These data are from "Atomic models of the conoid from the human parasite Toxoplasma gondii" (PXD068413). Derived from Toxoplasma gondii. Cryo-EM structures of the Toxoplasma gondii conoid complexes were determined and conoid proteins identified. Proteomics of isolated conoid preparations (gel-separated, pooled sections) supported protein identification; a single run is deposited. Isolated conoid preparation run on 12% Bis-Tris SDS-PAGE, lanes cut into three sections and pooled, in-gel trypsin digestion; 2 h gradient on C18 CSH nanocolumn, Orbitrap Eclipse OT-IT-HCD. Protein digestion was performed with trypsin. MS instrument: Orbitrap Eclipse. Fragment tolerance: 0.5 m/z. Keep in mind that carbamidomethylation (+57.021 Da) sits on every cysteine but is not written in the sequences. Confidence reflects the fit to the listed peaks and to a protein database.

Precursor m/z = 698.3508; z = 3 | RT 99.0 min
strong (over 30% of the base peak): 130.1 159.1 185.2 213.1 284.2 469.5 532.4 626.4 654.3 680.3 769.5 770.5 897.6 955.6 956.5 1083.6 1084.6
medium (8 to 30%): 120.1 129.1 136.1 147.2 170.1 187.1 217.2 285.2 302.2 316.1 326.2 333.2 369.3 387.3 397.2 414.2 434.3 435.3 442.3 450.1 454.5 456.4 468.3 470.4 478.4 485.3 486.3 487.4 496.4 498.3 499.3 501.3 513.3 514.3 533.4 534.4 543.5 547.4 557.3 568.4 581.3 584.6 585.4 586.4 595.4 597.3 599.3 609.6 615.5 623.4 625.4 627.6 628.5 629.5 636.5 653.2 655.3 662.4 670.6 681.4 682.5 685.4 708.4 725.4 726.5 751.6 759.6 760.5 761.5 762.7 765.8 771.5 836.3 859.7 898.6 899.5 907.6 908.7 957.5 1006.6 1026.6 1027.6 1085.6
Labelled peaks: y1 = 147.2 | y2 = 333.2 | y3 = 434.3 | y4 = 597.3 | y5 = 654.3 | y6 = 769.5 | y7 = 955.6 | y8 = 1026.6 | y9 = 1083.6 | b2 = 213.1 | b3 = 284.2 | b6 = 626.4 | b7 = 725.4 | b9 = 897.6 | a2 = 185.2 | Imm-Y = 136.1 | Imm-W = 159.1 | y5 M+1 = 655.3 | y6 M+1 = 770.5 | b9 M+1 = 898.6 | y7 M+1 = 956.5 | y8 M+1 = 1027.6 | y9 M+1 = 1084.6
Matches:
* LVALNDVGDLGAWN[Deamidated]GYTWK [0.98]
Calculated mass: 2092.0266 Da
Precursor error: +1.9 ppm
Backbone bonds with an ion: 14 of 18
From protein: Uncharacterized protein (TGME49_232130, A0A125YLA3)
Location: 218-236